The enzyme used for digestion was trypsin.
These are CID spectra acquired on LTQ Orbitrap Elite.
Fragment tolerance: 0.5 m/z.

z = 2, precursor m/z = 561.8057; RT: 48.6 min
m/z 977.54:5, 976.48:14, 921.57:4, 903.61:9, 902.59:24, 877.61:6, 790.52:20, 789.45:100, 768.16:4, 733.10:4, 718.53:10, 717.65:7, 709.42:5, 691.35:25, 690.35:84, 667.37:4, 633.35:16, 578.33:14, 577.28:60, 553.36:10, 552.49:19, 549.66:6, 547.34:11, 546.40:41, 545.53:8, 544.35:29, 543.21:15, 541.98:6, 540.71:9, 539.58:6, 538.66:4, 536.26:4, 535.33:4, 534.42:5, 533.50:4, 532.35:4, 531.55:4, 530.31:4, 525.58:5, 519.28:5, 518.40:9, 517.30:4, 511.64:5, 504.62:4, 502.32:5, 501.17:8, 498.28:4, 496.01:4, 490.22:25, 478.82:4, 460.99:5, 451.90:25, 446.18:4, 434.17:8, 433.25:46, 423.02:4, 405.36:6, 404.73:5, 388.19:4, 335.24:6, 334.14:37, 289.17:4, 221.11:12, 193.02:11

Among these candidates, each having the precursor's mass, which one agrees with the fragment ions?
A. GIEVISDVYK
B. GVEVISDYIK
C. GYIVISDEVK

Answer: C

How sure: secure
Identified fragments:
193.02	a2
221.11	b2
289.17	y5^2
334.14	b3
433.25	b4
434.17	b4 iso1
451.90	y8^2
490.22	y4
546.40	b5
547.34	b5 iso1
577.28	y5
578.33	y5 iso1
633.35	b6
690.35	y6
691.35	y6 iso1
789.45	y7
790.52	y7 iso1
902.59	y8
903.61	y8 iso1
976.48	b9
977.54	b9 iso1